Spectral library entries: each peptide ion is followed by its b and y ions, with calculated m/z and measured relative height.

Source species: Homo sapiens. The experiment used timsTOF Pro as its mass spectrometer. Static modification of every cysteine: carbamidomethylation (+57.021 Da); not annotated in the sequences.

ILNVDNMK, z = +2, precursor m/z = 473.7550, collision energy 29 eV
278.153: 46% <y2>
341.218: 64% <b3>
392.196: 53% <y3>
507.223: 79% <y4>
606.292: 59% <y5>
720.334: 100% <y6>
833.419: 62% <y7>

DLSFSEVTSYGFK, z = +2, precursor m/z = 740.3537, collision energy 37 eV
229.118: 58% <b2>
316.150: 90% <b3>
351.203: 68% <y3>
550.251: 66% <b5>
679.293: 31% <b6>
702.346: 17% <y6>
778.362: 38% <b7>
801.414: 100% <y7>
930.457: 44% <y8>
1017.489: 19% <y9>
1164.557: 34% <y10>
1251.589: 38% <y11>

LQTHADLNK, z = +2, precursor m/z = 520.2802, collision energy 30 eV
343.198: 53% <b3>
480.257: 80% <b4>
551.294: 89% <b5>
560.304: 87% <y5>
666.321: 66% <b6>
697.363: 77% <y6>
779.405: 19% <b7>
798.410: 75% <y7>
893.448: 73% <b8>
926.469: 100% <y8>

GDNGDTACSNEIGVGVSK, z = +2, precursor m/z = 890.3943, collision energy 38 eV
390.235: 100% <y4>
546.325: 50% <y6>
788.451: 38% <y8>
902.494: 33% <y9>
989.526: 29% <y10>
1149.557: 42% <y11>
1220.594: 42% <y12>

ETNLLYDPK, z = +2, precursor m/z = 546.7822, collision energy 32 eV
231.098: 46% <b2>
244.166: 19% <y2>
345.140: 13% <b3>
359.193: 24% <y3>
458.225: 21% <b4>
522.256: 97% <y4>
571.309: 11% <b5>
635.340: 100% <y5>
734.372: 12% <b6>
748.424: 94% <y6>
862.467: 54% <y7>
963.515: 18% <y8>

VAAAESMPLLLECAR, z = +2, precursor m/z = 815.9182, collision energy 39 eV
242.150: 29% <b3>
406.187: 27% <y3>
442.230: 29% <b5>
529.262: 19% <b6>
535.229: 15% <y4>
648.313: 24% <y5>
660.302: 10% <b7>
757.355: 24% <b8>
761.397: 20% <y6>
870.439: 17% <b9>
874.482: 26% <y7>
971.534: 100% <y8>
1102.575: 31% <y9>
1189.607: 28% <y10>
1318.649: 35% <y11>
1389.687: 18% <y12>

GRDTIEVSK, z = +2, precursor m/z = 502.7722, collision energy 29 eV
234.145: 67% <y2>
329.157: 5% <b3>
430.204: 53% <b4>
462.256: 37% <y4>
543.289: 49% <b5>
672.331: 87% <b6>
771.400: 51% <b7>
791.415: 100% <y7>
858.432: 39% <b8>

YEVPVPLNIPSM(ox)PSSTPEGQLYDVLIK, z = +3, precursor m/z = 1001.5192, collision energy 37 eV
392.182: 43% <b3>
489.234: 54% <b4>
588.303: 29% <b5>
637.853: 100% <y11^2+>
750.440: 64% <y6>
798.440: 35% <b7>
823.935: 37% <y15^2+>
863.524: 38% <y7>
989.496: 48% <y18^2+>
1025.567: 29% <b9>
1208.127: 53% <y22^2+>
1209.651: 5% <b11>
1274.699: 30% <y11>
1306.188: 41% <y24^2+>
1356.687: 53% <b12>
1540.772: 26% <b14>

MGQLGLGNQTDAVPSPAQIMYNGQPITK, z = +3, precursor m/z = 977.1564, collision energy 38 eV
361.245: 75% <y3>
458.297: 72% <y4>
600.317: 65% <b6>
657.339: 83% <b7>
1000.488: 45% <b10>
1115.515: 25% <b11>
1186.552: 17% <b12>
1285.620: 100% <b13>

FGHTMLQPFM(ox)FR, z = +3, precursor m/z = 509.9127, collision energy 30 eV
342.156: 65% <b3>
357.176: 39% <y5^2+>
408.197: 39% <b7^2+>
443.204: 37% <b4>
469.223: 26% <y3>
574.244: 76% <b5>
616.291: 38% <y4>
687.328: 32% <b6>
713.344: 100% <y5>
815.387: 18% <b7>

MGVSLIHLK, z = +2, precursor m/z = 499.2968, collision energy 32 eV
260.197: 75% <y2>
397.256: 100% <y3>
510.340: 27% <y4>
623.424: 32% <y5>
710.456: 61% <y6>
809.524: 15% <y7>
866.546: 26% <y8>

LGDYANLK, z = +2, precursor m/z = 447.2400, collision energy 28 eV
286.140: 35% <b3>
374.240: 31% <y3>
445.277: 37% <y4>
520.240: 37% <b5>
608.340: 100% <y5>
634.283: 33% <b6>
723.367: 42% <y6>
780.389: 34% <y7>

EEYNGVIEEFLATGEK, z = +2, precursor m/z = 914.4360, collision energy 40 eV
333.177: 66% <y3>
422.156: 71% <b3>
434.225: 100% <y4>
505.262: 37% <y5>
536.199: 48% <b4>
593.220: 50% <b5>
618.346: 94% <y6>
692.289: 39% <b6>
765.414: 13% <y7>
805.373: 74% <b7>
894.457: 60% <y8>
1023.499: 18% <y9>
1063.458: 43% <b9>
1136.583: 76% <y10>
1210.526: 21% <b10>
1235.652: 41% <y11>
1292.673: 34% <y12>
1323.610: 24% <b11>
1406.716: 31% <y13>